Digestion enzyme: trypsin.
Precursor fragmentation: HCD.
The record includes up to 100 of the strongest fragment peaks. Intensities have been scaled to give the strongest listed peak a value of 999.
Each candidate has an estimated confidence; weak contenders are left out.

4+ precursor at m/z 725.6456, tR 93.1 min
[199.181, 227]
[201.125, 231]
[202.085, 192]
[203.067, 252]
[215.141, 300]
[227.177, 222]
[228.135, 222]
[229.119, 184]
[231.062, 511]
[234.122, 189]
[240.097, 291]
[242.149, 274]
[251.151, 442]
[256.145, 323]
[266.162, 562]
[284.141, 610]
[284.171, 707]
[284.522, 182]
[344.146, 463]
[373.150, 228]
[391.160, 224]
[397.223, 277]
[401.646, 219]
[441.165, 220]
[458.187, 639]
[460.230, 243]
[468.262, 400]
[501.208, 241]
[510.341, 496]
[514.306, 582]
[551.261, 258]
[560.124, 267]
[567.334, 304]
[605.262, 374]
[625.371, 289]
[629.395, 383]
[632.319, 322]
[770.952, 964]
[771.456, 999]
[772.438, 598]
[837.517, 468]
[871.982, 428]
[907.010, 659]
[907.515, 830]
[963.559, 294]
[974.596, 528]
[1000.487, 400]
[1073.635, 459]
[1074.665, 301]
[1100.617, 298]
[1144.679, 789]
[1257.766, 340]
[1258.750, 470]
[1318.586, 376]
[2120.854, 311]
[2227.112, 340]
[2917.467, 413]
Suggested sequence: DDINFQQLIASNPWLAVHLVDLIHK
Match confidence: very strong
Also possible: nothing close
Formula: C134H207N35O37
Theoretical neutral mass: 2898.5392 Da
Precursor mass error: +4.9 ppm
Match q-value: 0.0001
Measured neutral mass: 2898.553 Da
Identified fragments:
199.181: int LI-CO
201.125: int DI-CO
203.067: a2
227.177: int LI
228.135: int IN
229.119: int DI
231.062: b2
242.149: y6+++
251.151: int HL
256.145: int PW-CO
266.162: y2-H2O
284.141: int PW
284.171: y2
344.146: b3
397.223: int PWL
441.165: b4-NH3
458.187: b4
468.262: int PWLA
510.341: y4
514.306: y13+++
567.334: int PWLAV
605.262: b5
625.371: y5
629.395: y11++
770.952: y13++
771.456: y13++ isotope
837.517: y7
907.010: y16++
907.515: y16++ isotope
963.559: y17++
974.596: y8
1073.635: y9
1144.679: y10
1257.766: y11